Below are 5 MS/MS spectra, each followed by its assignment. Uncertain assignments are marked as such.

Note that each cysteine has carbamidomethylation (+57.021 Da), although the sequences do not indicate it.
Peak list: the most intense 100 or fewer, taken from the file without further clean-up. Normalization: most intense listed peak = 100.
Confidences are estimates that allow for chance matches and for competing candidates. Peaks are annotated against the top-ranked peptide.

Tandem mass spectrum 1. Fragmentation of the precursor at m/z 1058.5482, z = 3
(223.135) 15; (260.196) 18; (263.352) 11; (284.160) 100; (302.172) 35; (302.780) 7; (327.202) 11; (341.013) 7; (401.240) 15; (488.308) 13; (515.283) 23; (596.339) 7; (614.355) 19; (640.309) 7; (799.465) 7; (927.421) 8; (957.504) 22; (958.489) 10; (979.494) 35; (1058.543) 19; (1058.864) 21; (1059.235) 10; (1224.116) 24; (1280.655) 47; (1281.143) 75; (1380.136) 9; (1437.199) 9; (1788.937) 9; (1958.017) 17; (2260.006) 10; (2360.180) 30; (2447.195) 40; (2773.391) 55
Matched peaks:
260.196: y2
284.160: b3-H2O
302.172: b3
327.202: internal-IVN
401.240: b4
488.308: y4
515.283: b5
596.339: b6-H2O
614.355: b6
957.504: y8
1058.543: precursor+++
1224.116: y22++
1280.655: y23++
2360.180: y21
2447.195: y22
2773.391: y25
Candidate: STIVNVLSGSMKPNLGRFEGEPAWDEVLK [fairly high]
Intensity explained: 64%; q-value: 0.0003; Neutral mass: 3172.623 Da

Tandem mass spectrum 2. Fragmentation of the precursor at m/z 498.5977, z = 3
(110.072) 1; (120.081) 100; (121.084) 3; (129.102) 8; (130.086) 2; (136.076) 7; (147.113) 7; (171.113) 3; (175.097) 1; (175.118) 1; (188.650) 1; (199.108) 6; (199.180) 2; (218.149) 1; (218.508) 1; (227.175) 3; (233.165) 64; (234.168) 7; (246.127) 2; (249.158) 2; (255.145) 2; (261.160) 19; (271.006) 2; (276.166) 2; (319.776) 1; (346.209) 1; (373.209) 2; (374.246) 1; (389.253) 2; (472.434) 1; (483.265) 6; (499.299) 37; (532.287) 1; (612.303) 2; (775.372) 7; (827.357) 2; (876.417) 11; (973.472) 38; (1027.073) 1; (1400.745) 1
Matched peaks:
110.072: H immonium
120.081: F immonium
121.084: F immonium isotope
129.102: y1-H2O
130.086: y1-NH3
136.076: Y immonium
147.113: y1
171.113: internal-PT-CO
199.108: internal-PT
199.180: internal-LL-CO
218.149: y2
227.175: internal-LL
233.165: a2
234.168: a2 isotope
261.160: b2
346.209: y3
374.246: b3
483.265: y4
612.303: y5
775.372: y6
876.417: y7
973.472: y8
Candidate: FLLFPTYEHQAK [high]
Intensity explained: 83%; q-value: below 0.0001; Neutral mass: 1492.771 Da

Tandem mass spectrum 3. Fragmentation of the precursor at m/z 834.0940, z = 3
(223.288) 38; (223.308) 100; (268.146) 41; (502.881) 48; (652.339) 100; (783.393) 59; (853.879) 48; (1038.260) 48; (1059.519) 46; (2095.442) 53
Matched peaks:
652.339: y6
783.393: y7
1059.519: y9
Candidate: RIWTTDQLNAELYIMGSYGLR [low]
Neutral mass: 2499.260 Da

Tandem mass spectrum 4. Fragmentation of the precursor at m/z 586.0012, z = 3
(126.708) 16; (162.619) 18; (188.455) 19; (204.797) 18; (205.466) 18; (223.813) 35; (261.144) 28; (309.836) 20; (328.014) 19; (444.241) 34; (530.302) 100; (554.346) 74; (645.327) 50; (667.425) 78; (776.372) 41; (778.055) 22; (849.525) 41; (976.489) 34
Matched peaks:
530.302: y5
554.346: b5
645.327: y6
667.425: b6
776.372: y7
849.525: b8-H2O
976.489: y9
Candidate: RVVAQLLSLMDGLNAR [fairly high]
Intensity explained: 63%; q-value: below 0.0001; Neutral mass: 1754.982 Da

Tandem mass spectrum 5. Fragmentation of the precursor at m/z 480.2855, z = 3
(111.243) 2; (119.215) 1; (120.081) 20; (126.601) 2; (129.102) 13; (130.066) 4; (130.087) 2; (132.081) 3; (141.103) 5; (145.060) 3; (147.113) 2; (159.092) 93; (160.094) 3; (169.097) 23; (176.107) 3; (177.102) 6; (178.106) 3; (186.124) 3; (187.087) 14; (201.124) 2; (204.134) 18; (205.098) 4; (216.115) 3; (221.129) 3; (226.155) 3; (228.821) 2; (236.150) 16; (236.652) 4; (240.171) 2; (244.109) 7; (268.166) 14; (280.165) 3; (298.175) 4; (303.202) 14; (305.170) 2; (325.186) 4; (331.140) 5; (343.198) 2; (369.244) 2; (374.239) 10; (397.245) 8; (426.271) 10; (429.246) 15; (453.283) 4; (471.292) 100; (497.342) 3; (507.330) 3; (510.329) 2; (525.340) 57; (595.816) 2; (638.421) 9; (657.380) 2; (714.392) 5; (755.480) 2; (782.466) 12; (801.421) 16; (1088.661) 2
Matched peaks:
129.102: y1-H2O
130.087: y1-NH3
141.103: internal-PA-CO
145.060: internal-SG
147.113: y1
159.092: W immonium
160.094: W immonium isotope
169.097: internal-PA
186.124: y2-H2O
201.124: internal-SI
204.134: y2
216.115: internal-GW-CO
226.155: b2
236.150: y5++
236.652: y5++ isotope
244.109: internal-GW
268.166: internal-PAV
280.165: internal-PSI-H2O
298.175: internal-PSI
303.202: y3
325.186: internal-PAVG
331.140: internal-SGW
374.239: y4
397.245: internal-PSIV
426.271: b4
471.292: y5
497.342: a5
507.330: b5-H2O
510.329: internal-PSIVI
525.340: b5
638.421: b6
714.392: y7
801.421: y8
Candidate: KPSIVISGWPAVGK [high]
Intensity explained: 80%; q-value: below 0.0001; Neutral mass: 1437.835 Da

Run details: Source organism: Nitrososphaera viennensis EN76. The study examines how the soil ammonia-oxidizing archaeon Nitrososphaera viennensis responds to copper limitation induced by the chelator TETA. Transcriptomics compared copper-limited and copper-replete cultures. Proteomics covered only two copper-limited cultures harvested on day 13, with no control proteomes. Protease: trypsin. Data were collected on Q Exactive Plus. Fragment m/z values are singly charged equivalents where a charge could be assigned, and as recorded otherwise.